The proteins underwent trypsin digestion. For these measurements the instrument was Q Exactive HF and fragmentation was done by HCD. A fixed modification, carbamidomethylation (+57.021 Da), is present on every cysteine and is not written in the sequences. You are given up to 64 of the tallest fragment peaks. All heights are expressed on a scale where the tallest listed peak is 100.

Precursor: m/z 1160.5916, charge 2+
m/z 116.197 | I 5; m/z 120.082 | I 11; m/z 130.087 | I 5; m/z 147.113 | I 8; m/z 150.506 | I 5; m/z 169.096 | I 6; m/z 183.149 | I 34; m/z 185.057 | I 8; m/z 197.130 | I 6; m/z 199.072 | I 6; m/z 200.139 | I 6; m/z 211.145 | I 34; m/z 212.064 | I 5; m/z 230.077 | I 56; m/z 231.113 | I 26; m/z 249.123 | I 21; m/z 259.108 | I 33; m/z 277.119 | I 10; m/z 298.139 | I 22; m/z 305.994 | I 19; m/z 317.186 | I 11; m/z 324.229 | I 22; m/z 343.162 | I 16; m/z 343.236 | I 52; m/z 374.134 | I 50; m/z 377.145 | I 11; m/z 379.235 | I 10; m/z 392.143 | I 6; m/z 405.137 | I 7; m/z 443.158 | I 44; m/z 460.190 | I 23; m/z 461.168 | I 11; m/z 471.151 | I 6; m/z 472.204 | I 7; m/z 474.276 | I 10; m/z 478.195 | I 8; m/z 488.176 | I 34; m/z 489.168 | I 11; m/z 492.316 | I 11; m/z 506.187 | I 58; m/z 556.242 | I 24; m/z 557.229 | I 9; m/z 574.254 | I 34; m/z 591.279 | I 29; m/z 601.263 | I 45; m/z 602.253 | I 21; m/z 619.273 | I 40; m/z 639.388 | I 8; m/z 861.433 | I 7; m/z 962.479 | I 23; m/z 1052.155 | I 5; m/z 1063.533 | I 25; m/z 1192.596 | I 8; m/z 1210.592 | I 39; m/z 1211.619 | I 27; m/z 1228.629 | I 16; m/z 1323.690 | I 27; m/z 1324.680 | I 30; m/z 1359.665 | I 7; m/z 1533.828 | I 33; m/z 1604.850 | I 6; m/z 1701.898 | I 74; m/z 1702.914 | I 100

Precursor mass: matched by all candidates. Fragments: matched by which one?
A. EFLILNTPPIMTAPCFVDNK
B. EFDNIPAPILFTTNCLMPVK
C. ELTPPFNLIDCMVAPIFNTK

Selected: B, EFDNIPAPILFTTNCLMPVK.

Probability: 0.99
Annotation: 120.082: imm. F, 130.087: y1-NH3+, 147.113: y1+, 169.096: int PA, 183.149: int IP-CO, 197.130: int PV, 211.145: int IP, 230.077: int DN, 249.123: a2+, 259.108: b2-H2O+, 277.119: b2+, 324.229: int PIL, 343.162: int DNI, 343.236: y3+, 374.134: b3-H2O+, 377.145: int FDN, 379.235: int IPAP, 392.143: b3+, 474.276: y4+, 478.195: a4+, 488.176: b4-H2O+, 489.168: b4-NH3+, 492.316: int PAPIL, 506.187: b4+, 591.279: a5+, 601.263: b5-H2O+, 602.253: b5-NH3+, 619.273: b5+, 639.388: int PAPILF, 861.433: y7+, 962.479: y8+, 1063.533: y9+, 1192.596: y10-H2O+, 1210.592: y10+, 1323.690: y11+, 1533.828: y13+, 1604.850: y14+, 1701.898: y15+, 1702.914: y15+ 13C